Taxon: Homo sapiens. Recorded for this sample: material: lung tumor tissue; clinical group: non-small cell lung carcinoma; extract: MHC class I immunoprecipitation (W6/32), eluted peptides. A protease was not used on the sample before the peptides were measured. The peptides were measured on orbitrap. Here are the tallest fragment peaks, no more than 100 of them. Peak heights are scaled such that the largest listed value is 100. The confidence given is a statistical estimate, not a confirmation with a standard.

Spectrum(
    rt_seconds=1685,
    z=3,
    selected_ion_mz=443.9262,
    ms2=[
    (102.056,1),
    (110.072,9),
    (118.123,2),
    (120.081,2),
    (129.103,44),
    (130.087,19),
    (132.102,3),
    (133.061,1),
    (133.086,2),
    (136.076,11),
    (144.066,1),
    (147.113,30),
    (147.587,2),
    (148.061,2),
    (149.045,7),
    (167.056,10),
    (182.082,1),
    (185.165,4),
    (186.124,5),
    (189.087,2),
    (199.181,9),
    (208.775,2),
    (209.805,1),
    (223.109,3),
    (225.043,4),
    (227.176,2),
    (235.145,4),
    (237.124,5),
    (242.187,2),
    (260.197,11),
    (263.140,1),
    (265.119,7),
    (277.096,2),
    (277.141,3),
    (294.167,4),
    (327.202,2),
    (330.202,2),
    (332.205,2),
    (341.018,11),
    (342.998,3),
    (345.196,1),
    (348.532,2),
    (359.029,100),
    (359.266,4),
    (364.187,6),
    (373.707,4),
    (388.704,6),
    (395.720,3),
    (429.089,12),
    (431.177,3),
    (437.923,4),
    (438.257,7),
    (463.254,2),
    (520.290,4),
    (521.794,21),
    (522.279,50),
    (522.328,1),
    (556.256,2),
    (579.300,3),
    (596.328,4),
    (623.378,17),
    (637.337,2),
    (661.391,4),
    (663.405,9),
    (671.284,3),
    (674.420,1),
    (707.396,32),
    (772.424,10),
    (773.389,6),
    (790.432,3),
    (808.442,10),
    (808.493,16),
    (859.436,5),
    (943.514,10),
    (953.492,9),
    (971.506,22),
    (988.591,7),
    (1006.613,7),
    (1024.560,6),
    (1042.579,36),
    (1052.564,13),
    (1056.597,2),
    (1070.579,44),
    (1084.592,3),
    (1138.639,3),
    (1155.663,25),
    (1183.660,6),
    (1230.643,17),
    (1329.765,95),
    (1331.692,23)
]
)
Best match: HRIDGKTYVIK, probability 99%
Monoisotopic mass: 1328.7565 Da
Mass error: +0.2 ppm
Explained intensity: 59%
Species: Homo sapiens
Precursor neutral mass: 1328.757 Da
Order not fixed by the main ion series: H1-R2, I3-D4
Peaks accounted for: 110.07 [imm(H)], 129.10 [y1-H2O], 130.09 [y1-NH3], 136.08 [imm(Y)], 147.11 [y1], 147.59 [b2++], 242.19 [y2-H2O], 260.20 [y2], 277.14 [b2-NH3], 294.17 [b2], 345.20 [b6-H2O++], 359.27 [y3], 364.19 [int. TYV], 395.72 [b7-H2O++], 437.92 [p-H2O+++], 522.28 [b4], 522.33 [y4], 579.30 [b5], 623.38 [y5], 707.40 [b6], 790.43 [b7-H2O], 808.44 [b7], 808.49 [y7], 943.51 [a8], 953.49 [b8-H2O], 971.51 [b8], 1042.58 [a9], 1052.56 [b9-H2O], 1070.58 [b9], 1155.66 [a10], 1183.66 [b10], 1329.77 [p]